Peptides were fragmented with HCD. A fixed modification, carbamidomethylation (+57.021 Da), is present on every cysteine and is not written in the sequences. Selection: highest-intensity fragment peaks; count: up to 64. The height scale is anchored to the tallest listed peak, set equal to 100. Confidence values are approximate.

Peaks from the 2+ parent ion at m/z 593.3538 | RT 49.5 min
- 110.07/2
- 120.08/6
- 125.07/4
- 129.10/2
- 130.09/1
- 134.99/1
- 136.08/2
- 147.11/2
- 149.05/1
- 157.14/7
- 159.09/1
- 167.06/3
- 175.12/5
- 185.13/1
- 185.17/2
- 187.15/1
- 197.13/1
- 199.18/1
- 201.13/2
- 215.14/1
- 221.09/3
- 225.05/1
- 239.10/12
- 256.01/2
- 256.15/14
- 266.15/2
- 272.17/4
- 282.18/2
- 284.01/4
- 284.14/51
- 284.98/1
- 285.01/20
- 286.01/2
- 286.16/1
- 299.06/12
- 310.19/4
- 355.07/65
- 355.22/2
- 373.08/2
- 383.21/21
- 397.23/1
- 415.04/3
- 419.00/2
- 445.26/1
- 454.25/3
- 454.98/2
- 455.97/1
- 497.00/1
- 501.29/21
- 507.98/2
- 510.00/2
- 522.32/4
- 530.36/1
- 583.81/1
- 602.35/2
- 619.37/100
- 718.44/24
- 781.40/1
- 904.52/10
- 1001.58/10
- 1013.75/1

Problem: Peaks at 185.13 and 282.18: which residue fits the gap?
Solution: With a residue mass of 97.05, proline (P) matches the gap of 97.05.

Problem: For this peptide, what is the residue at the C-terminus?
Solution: That is arginine (R).

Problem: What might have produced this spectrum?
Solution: ALPWVPPHLR
Estimated confidence: near certain, 99%
Also possible: n/a

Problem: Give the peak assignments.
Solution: y_5 = 619.37, int PW = 284.14, y_6 = 718.44, int PWV = 383.21, y_8 2+ = 501.29, int PW-CO = 256.15, y_8 = 1001.58, y_7 = 904.52, a_2 = 157.14, y_1 = 175.12, y_5 2+ = 310.19, y_4 = 522.32, Imm-H = 110.07, b_3 = 282.18, y_5-NH3 = 602.35, Imm-W = 159.09, int VP = 197.13, b_2 = 185.13, int WV = 286.16, int PPHL = 445.26, int LPW = 397.23

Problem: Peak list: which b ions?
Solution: b2 and b3.

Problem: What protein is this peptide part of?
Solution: Coiled-coil domain-containing protein 22 (CCDC22, O60826), residues 139 to 148.

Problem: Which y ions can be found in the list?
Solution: y1, y4, y5, y6, y7 and y8.